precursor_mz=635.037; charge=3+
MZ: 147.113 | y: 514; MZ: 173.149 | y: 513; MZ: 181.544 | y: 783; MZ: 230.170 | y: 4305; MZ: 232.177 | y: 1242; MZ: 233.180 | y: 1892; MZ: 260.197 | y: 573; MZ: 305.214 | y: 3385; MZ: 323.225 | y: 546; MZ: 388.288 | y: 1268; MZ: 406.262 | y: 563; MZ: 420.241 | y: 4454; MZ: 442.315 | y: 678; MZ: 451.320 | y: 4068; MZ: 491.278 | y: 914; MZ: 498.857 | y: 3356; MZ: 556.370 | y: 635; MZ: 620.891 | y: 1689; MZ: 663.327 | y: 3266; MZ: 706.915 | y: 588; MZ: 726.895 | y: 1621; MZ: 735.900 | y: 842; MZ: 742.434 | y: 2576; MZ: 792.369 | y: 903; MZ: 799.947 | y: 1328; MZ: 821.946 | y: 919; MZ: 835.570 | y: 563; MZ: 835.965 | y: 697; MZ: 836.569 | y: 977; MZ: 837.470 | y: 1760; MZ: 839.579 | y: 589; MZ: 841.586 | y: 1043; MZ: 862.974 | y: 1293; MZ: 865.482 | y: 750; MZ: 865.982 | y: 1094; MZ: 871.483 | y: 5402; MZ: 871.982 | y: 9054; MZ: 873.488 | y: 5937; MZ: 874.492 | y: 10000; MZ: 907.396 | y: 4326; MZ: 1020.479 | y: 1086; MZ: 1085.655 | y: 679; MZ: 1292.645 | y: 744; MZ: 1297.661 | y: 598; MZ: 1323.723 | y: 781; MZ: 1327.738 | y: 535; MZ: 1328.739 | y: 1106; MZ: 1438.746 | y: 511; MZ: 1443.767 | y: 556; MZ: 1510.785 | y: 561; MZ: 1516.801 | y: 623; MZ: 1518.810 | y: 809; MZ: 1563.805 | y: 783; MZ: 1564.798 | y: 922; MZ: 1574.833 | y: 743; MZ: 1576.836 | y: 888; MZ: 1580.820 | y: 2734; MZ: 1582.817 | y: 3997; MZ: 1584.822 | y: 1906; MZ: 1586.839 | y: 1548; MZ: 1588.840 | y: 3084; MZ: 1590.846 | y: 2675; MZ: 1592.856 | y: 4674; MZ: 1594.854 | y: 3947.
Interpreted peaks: [(451.320, "y_1+ +K(+304.21)"), (442.315, "y_2++ +K(+304.21)"), (498.857, "y_3++ +L"), (556.370, "y_4++ +D"), (620.891, "y_5++ +E"), (706.915, "y_7++ +GD"), (742.434, "y_8++ +A"), (420.241, "b_1+ +(+304.21)-D"), (491.278, "b_2+ +A"), (663.327, "b_4+ +GD"), (792.369, "b_5+ +E"), (907.396, "b_6+ +D"), (1020.479, "b_7+ +L"), (726.895, "b_8++ +K(+304.21)"), (305.214, "intact tag")]
Peptide: (+304.21)-DAGDEDLK(+304.21)K(+304.21), secure, 99%
PTMs: a TMTpro tag on the N-terminus, a TMTpro tag on K8 and a TMTpro tag on K9
Elemental formula: C64[13C]21H142N14[15N]6O27
Monoisotopic mass: 1902.0880 Da
Intensity explained: 27%
Cleavages seen: 7 of 8
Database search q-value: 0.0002
Source protein: DnaJ homolog subfamily B member 14 (Dnajb14, Q149L6)
Position in protein: 118-126
Taxon: Mus musculus
Precursor neutral mass: 1902.089 Da
Residues whose order the peaks leave open: G3-D4

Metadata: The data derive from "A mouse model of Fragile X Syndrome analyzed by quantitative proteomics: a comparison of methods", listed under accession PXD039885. organism=Mus musculus. Proteolysis was carried out with trypsin. Fragment spectra were generated by HCD and measured on Orbitrap Eclipse.